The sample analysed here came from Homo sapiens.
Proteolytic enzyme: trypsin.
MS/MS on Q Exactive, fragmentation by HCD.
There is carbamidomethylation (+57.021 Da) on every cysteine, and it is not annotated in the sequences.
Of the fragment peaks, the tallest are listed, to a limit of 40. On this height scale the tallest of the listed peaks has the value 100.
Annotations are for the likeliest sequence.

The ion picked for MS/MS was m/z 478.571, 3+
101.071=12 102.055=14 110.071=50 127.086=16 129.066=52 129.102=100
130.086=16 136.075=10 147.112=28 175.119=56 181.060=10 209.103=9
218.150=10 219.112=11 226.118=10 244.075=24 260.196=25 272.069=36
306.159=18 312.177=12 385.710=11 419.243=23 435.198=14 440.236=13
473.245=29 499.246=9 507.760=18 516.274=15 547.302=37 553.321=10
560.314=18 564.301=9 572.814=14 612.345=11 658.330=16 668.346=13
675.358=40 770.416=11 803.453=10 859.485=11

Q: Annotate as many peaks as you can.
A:
mz,ion
101.071,Q immonium
102.055,a1
175.119,y1
272.069,b2-H2O
306.159,y2
419.243,y3
435.198,b7-H2O++
507.760,y8-NH3++
516.274,y8++
547.302,y4
564.301,y9-NH3++
572.814,y9++
658.330,y5-NH3
675.358,y5
803.453,y6

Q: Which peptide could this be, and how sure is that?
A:
- ECLNNKQQLMR	almost certain

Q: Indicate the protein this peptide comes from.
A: STE20-like serine/threonine-protein kinase (SLK, Q9H2G2), residues 992 to 1002.

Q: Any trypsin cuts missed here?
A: 1; cleavage was missed after K6.

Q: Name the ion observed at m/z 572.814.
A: m/z 572.814 is due to y9++, that is, the last 9 residues (LNNKQQLMR), charge 2+.